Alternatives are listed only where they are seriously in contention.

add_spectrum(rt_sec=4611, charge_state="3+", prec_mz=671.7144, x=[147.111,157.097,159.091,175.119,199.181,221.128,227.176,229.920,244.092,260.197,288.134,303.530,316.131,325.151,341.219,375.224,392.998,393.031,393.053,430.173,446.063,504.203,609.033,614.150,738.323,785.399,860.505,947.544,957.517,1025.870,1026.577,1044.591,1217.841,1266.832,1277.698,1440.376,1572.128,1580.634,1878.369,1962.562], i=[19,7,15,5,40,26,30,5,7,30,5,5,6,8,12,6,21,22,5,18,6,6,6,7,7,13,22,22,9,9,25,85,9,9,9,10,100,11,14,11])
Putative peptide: LLLTWENVPSGTTILDLK (0.90)
Mass error: +1.0 ppm
Explained intensity: 48%
Bonds covered: 7 of 17
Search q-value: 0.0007
Organism: Schistosoma mansoni
Order not shown by the fragments: L3-V8, G11-L15
Annotation: 1044.591 y10, 199.181 a2, 260.197 y2, 227.176 b2, 1026.577 y10-H2O, 860.505 y8, 947.544 y9, 147.111 y1, 430.173 internal-WEN, 159.091 W immonium, 244.092 internal-EN, 375.224 y3, 316.131 internal-WE, 288.134 internal-TW

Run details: The sample under study is from Schistosoma mansoni. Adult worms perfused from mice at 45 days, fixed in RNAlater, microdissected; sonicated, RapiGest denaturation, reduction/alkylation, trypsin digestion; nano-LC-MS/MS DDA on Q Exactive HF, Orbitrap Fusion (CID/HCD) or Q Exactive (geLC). Conditions of this sample: material: esophageal fragment; time: adult, 45 days after mouse infection. The proteins underwent trypsin digestion.